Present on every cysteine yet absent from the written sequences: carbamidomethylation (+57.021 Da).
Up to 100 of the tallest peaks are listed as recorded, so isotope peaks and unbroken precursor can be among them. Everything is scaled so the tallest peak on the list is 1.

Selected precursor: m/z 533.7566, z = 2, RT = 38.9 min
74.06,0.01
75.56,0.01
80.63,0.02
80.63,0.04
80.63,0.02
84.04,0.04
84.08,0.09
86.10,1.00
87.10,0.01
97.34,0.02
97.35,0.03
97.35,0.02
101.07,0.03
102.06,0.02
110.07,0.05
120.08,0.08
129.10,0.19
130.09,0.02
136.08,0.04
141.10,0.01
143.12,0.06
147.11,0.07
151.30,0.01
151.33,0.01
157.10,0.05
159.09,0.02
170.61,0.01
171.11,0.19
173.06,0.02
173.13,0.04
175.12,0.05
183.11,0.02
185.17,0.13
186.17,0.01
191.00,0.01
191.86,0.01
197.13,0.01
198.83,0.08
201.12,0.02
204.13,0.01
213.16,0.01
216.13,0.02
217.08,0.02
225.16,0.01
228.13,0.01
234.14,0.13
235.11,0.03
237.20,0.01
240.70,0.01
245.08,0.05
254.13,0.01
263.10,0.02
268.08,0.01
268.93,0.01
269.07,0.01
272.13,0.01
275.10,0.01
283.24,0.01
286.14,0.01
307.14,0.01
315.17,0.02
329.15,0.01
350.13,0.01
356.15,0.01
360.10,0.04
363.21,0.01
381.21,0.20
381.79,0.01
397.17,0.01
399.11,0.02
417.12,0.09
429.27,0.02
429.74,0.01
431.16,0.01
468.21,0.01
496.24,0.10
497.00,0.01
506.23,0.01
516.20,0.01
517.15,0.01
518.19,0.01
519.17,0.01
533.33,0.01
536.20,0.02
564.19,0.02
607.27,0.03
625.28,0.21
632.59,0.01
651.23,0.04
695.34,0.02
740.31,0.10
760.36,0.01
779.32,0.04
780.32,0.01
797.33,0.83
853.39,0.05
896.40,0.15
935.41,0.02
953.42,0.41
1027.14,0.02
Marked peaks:
  147.11 y1
  234.14 y2
  381.21 y3
  496.24 y4
  625.28 y5
  740.31 y6
  797.33 y7
  896.40 y8
  953.42 y9
  171.11 b2
  129.10 y1-H2O
  130.09 y1-NH3
  216.13 y2-H2O
  363.21 y3-H2O
  607.27 y5-H2O
  779.32 y7-H2O
  935.41 y9-H2O
  468.21 y9-H2O^2+
  143.12 a2
  157.10 GV internal
  173.06 GD internal
  217.08 DE-CO internal
  235.11 FS internal
  245.08 DE internal
  263.10 DF internal
  272.13 VGD internal
  329.15 GVGD internal
  350.13 DFS internal
  360.10 DED internal
  417.12 GDED internal
  84.04 imm E-H2O
  84.08 imm K-NH3
  86.10 imm L/I
  102.06 imm E
  120.08 imm F
  87.10 imm L/I isotope
  780.32 y7-H2O isotope
Ranking:
- LGVGDEDFSK [99%]
PTMs: none; Chemical formula: C46H71N11O18; Calculated monoisotopic mass: 1065.4979 Da; Error: +0.7 ppm; Explained intensity: 78%; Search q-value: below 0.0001

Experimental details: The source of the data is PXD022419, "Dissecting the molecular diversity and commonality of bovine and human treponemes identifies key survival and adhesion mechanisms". Cell pellets lysed in SDS/DTT with heating and sonication, FASP digestion with trypsin, desalted; nanoLC on a 50 cm C18 column with a 90 min gradient; Q Exactive data-dependent top-10 HCD. Sample conditions: organism: Treponema phagedenis; material: cell pellet. The digesting enzyme was trypsin. For these measurements the instrument was Q Exactive.